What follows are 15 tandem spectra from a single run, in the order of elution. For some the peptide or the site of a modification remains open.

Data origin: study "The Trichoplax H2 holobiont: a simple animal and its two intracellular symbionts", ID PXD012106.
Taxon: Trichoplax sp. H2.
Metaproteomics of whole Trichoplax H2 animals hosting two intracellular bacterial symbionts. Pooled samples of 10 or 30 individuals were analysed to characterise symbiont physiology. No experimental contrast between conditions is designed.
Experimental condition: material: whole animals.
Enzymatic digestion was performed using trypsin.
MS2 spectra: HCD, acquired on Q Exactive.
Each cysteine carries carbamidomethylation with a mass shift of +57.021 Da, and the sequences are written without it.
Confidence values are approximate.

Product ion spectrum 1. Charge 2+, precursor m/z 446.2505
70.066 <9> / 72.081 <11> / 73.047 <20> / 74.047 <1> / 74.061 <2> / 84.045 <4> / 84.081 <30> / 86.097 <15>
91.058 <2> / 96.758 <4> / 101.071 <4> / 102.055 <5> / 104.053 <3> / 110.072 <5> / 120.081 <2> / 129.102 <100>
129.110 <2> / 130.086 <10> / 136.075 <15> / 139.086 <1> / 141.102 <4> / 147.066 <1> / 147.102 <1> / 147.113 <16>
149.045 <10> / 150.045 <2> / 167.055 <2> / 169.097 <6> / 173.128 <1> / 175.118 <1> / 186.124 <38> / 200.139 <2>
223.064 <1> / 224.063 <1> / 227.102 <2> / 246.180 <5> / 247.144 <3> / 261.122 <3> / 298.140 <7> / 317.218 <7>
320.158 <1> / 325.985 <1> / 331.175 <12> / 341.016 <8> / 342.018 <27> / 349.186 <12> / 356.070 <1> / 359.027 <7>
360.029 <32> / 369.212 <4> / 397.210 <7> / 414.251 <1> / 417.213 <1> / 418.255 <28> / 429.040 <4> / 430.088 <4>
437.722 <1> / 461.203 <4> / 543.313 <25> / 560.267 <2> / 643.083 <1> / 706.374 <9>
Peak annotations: nothing assigned
Ranked matches: no reliable match
Neutral mass: 890.486 Da

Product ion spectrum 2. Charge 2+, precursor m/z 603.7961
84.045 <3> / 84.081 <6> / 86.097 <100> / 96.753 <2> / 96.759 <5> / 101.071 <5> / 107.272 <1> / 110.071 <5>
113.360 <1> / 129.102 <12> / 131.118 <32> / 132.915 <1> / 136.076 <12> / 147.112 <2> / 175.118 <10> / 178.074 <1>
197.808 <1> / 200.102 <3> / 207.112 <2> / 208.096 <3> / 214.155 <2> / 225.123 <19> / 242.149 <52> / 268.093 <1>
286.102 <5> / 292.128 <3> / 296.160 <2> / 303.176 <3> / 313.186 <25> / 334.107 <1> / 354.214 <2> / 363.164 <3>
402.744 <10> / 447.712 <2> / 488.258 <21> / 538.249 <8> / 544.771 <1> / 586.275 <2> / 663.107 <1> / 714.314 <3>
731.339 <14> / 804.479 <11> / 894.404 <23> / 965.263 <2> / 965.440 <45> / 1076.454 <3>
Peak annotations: nothing assigned
Ranked matches: unassigned
Neutral mass: 1205.578 Da

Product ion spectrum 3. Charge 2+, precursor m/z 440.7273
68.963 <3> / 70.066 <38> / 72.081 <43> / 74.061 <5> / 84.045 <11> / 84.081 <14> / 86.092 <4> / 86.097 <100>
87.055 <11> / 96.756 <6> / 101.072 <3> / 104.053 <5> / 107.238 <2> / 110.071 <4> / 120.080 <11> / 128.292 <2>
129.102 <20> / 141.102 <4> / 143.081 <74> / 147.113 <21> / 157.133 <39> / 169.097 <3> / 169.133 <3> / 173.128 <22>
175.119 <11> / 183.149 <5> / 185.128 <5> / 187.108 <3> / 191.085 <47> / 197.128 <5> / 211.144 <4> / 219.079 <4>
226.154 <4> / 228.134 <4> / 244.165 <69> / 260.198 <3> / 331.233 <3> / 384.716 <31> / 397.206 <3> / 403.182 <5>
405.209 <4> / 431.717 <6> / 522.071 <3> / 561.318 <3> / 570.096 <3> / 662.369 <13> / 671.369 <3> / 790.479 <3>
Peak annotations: T immonium = 74.061, E-18 immonium = 84.045, K-17 immonium = 84.081, L/I immonium = 86.097, M immonium = 104.053, y1-18 = 129.102, y1 = 147.113, a2 = 191.085, b2 = 219.079, y2 = 260.198, y3 = 331.233, y7^2 = 397.206, int TTEA = 403.182, parent-18^2 = 431.717, y5 = 561.318, y6 = 662.369
Ranked matches:
1. SMTTEALK (80%)
Neutral mass: 879.440 Da

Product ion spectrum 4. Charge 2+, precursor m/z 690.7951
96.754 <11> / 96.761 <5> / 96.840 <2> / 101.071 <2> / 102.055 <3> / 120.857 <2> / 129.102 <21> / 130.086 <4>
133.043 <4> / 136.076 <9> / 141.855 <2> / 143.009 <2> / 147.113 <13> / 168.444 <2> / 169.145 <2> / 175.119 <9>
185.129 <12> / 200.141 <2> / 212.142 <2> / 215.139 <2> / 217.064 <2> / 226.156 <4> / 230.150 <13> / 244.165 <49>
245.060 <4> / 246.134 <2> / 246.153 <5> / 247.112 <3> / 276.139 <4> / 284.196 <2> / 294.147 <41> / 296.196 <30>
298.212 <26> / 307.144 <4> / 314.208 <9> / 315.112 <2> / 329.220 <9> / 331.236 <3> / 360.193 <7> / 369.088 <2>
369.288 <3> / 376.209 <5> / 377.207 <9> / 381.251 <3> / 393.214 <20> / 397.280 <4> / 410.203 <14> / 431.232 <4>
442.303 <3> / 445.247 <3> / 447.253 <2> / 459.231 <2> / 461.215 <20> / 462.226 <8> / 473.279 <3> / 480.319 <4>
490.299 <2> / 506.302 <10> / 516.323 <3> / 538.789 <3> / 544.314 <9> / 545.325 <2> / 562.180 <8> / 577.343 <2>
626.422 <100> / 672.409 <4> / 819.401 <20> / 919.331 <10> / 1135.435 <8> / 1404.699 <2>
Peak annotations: nothing assigned
Ranked matches: unknown
Neutral mass: 1379.576 Da

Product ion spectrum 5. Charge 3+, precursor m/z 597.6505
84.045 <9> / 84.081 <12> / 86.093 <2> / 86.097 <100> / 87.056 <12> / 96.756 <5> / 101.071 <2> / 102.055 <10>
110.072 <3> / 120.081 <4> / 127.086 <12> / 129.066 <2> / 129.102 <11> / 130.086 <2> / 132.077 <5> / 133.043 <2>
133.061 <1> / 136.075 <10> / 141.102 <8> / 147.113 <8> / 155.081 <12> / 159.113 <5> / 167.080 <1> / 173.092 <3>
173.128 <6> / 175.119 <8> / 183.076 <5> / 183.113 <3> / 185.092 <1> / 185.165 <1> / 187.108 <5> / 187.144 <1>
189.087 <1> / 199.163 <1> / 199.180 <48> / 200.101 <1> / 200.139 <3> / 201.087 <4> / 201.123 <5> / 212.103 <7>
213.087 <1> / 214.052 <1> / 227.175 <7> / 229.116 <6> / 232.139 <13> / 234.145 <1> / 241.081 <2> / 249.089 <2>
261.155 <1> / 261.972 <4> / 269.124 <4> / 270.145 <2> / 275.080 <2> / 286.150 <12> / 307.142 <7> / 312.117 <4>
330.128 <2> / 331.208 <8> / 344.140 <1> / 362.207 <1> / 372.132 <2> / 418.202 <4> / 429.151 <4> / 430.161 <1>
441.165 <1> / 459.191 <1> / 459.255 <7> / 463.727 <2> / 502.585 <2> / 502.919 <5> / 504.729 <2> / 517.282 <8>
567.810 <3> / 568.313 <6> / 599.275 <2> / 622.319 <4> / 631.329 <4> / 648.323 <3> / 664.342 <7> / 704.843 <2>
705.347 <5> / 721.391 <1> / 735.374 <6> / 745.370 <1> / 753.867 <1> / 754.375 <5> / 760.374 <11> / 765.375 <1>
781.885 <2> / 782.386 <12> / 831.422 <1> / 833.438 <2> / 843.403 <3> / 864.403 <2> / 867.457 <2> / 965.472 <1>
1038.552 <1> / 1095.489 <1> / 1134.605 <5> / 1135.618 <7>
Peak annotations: nothing assigned
Ranked matches: no reliable match
Neutral mass: 1789.930 Da

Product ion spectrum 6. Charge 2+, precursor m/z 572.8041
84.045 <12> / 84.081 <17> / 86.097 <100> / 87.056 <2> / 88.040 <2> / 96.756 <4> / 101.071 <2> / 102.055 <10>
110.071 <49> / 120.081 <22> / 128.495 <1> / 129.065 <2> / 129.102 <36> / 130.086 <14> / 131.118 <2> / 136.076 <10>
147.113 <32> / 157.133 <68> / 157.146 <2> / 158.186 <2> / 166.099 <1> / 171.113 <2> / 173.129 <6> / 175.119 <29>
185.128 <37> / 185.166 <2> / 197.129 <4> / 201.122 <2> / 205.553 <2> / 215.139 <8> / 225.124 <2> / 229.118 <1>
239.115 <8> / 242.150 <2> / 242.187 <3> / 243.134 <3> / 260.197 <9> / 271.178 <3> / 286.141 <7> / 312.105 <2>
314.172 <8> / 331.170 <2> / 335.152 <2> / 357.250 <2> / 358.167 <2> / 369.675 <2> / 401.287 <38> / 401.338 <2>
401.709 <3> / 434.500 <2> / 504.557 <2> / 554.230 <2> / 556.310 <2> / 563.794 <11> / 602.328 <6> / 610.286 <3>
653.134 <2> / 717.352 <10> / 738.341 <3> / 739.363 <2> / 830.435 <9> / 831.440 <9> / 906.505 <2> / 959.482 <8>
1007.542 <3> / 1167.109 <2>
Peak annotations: E-18 immonium = 84.045, K-17 immonium = 84.081, L/I immonium = 86.097, N immonium = 87.056, D immonium = 88.040, E immonium = 102.055, y1-18 = 129.102, y1-17 = 130.086, y1 = 147.113, a2 = 157.133, b2 = 185.128, int LD-28 = 201.122, int LE-28 = 215.139, int LE-18 = 225.124, int LD = 229.118, y2-18 = 242.187, int LE = 243.134, y2 = 260.197, b3 = 314.172, parent-17^2 = 563.794, y5 = 602.328, y6 = 717.352, y7 = 830.435, y7 iso1 = 831.440, y8 = 959.482
Ranked matches:
1. ALELDNNNIK with an M+1 precursor (80%)
Neutral mass: 1143.594 Da (M+1 peak)

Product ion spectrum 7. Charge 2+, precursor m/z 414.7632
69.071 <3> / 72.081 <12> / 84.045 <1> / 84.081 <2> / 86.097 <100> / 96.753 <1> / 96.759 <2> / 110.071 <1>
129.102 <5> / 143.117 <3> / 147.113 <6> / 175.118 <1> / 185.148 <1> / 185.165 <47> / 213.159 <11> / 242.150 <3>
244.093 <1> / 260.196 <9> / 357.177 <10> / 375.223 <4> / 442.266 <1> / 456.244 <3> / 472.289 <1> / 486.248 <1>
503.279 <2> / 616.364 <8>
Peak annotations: V immonium = 72.081, Q-17 immonium = 84.045, K-17 immonium = 84.081, L/I immonium = 86.097, y1-18 = 129.102, y1 = 147.113, a2 = 185.165, b2 = 213.159, int LQ = 242.150, int QD = 244.093, y2 = 260.196, int LQD = 357.177, y3 = 375.223, int VLQD = 456.244, y4 = 503.279, y5 = 616.364
Ranked matches:
1. IVLQDIK (85%)
Cleavages seen: 5 of 6
Protein match: Ferritin (TRIADDRAFT_37648, B3RTK1)
Protein positions: 77-83
Neutral mass: 827.512 Da

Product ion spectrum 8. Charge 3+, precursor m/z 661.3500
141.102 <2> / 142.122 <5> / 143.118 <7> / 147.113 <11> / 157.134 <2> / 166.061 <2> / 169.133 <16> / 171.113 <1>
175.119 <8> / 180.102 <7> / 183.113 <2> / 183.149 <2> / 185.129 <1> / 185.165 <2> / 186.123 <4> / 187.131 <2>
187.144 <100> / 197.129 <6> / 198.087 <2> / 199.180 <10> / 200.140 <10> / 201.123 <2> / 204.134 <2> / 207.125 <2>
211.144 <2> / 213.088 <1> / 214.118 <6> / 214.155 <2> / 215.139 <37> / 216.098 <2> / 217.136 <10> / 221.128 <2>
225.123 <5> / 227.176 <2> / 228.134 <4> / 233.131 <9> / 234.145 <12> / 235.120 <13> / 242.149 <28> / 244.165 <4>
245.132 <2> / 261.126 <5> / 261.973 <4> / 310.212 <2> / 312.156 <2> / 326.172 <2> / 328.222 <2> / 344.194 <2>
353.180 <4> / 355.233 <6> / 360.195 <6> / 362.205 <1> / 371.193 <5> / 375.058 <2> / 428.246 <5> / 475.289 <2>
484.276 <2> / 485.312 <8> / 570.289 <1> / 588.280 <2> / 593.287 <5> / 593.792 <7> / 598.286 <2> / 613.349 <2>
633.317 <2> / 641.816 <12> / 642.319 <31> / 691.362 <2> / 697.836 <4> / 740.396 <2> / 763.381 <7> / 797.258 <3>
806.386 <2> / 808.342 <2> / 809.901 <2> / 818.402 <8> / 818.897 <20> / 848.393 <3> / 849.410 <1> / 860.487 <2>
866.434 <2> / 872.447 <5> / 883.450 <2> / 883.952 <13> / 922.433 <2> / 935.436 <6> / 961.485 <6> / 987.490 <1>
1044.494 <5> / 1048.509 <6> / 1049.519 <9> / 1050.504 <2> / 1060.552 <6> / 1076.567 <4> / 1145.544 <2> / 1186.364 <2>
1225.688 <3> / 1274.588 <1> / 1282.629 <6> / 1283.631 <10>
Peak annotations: nothing assigned
Ranked matches: not identified
Neutral mass: 1981.028 Da
Seems to contain ions of: TLLQLEPHLEDSELQSK, charge 3, m/z 660.68; its peaks: y1 = 147.113, b2 = 215.139, y2 = 234.145, b3 = 328.222, y3 = 362.205, y4 = 475.289, y6 = 691.362, y7 = 806.386, y8 = 935.436, y9 = 1048.509, y11 = 1282.629

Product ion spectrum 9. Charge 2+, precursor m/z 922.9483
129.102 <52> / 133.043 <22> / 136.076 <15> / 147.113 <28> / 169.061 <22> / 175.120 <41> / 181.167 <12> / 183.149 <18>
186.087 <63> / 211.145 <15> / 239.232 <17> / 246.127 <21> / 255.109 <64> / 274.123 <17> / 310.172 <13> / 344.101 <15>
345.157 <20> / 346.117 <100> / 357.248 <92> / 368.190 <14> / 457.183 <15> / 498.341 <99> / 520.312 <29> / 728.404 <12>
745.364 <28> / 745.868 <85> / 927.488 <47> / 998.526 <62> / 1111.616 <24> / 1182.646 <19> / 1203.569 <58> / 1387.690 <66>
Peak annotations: nothing assigned
Ranked matches: no confident match
Neutral mass: 1843.882 Da

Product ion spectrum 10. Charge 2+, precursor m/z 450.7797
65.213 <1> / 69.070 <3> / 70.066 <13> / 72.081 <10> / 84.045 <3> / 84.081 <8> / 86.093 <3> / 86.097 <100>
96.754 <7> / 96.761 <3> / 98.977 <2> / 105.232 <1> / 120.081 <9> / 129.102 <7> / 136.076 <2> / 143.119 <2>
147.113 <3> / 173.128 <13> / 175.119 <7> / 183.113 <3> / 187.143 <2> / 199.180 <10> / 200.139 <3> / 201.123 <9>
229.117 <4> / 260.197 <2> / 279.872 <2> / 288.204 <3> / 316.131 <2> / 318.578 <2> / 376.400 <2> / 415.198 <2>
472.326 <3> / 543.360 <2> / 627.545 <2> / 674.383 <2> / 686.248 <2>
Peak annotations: nothing assigned
Ranked matches: unknown
Neutral mass: 899.545 Da

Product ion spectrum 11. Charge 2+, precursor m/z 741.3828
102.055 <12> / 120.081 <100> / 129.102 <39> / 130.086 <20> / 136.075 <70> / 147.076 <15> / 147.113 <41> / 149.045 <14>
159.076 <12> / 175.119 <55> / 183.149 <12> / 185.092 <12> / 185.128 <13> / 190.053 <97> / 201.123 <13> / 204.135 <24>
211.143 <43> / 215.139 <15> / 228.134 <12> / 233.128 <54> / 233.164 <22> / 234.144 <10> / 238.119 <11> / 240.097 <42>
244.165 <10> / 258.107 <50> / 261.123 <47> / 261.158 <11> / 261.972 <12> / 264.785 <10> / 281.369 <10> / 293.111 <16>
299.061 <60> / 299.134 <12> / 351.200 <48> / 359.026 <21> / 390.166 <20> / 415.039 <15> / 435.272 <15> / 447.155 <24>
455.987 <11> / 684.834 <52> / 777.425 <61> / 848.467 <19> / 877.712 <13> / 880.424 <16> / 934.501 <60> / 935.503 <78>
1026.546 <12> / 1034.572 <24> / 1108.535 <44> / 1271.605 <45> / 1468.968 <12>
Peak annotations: E immonium = 102.055, F immonium = 120.081, y1-18 = 129.102, y1-17 = 130.086, Y immonium = 136.075, y1 = 147.113, a2 = 183.149, y2 = 204.135, b2 = 211.143, y3 = 351.200, int PYE = 390.166, y12^2 = 684.834, y8 = 880.424, y10 = 1108.535, y11 = 1271.605
Ranked matches:
1. IPYEVDDSIVFGK (90%)
Cleavages seen: 7 of 12
Protein match: GST N-terminal domain-containing protein (TRIADDRAFT_29295, B3S5C1)
Protein positions: 71-83
Neutral mass: 1480.751 Da

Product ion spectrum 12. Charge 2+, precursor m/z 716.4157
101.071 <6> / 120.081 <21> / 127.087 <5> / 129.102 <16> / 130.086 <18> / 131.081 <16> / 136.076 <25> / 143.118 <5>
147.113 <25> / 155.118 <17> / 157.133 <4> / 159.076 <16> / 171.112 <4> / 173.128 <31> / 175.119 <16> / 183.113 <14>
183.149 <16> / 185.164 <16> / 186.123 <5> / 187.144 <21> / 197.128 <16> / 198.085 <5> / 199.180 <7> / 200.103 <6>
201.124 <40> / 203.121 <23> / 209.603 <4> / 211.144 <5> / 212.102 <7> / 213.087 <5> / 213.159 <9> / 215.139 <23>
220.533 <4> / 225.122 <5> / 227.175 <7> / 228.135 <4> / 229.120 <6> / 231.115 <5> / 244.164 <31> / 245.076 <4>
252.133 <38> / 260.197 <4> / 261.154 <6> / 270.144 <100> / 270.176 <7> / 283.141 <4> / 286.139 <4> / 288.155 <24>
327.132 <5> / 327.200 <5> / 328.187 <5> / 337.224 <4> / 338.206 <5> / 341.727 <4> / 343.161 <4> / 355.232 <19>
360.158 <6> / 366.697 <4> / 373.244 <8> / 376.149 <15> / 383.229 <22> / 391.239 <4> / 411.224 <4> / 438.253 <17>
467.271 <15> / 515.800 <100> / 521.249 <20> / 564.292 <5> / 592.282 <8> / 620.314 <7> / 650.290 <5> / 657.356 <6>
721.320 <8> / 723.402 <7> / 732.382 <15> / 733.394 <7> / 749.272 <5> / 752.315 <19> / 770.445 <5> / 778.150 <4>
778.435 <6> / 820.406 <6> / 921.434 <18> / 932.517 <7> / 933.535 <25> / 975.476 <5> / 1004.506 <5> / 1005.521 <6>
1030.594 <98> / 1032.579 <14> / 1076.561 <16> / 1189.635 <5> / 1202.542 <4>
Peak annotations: nothing assigned
Ranked matches: not identified
Neutral mass: 1430.817 Da

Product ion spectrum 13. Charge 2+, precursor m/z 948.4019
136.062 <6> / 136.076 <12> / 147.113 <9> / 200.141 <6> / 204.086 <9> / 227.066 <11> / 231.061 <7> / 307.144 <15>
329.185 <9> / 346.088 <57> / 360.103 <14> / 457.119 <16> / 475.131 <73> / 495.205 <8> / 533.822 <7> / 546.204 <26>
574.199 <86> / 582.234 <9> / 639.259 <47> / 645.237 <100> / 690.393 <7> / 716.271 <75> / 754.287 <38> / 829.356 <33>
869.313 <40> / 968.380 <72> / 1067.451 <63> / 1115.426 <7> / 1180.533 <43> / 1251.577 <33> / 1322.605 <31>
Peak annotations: nothing assigned
Ranked matches: unidentified
Neutral mass: 1894.789 Da

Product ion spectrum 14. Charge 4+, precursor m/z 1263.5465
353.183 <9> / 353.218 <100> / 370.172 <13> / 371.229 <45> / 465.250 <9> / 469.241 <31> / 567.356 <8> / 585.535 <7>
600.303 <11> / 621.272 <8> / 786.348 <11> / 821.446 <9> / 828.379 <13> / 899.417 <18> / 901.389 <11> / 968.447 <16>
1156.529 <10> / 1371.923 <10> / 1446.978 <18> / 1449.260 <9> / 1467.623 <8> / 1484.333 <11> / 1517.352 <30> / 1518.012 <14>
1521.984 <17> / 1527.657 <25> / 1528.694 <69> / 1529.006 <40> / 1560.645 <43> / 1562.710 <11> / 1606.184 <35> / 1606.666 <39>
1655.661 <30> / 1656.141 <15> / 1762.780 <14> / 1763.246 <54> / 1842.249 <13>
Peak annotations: nothing assigned
Ranked matches: unidentified
Neutral mass: 5050.157 Da

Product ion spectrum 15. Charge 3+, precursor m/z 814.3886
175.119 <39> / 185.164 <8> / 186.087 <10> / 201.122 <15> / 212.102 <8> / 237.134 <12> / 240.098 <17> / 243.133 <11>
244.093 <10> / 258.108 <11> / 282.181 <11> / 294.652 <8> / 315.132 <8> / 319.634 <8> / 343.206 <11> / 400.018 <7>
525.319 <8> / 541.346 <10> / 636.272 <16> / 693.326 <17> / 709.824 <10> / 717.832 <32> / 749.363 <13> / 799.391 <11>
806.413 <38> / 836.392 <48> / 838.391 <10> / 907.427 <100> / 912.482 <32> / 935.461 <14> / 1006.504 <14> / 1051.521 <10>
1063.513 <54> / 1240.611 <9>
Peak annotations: nothing assigned
Ranked matches: none found
Neutral mass: 2440.144 Da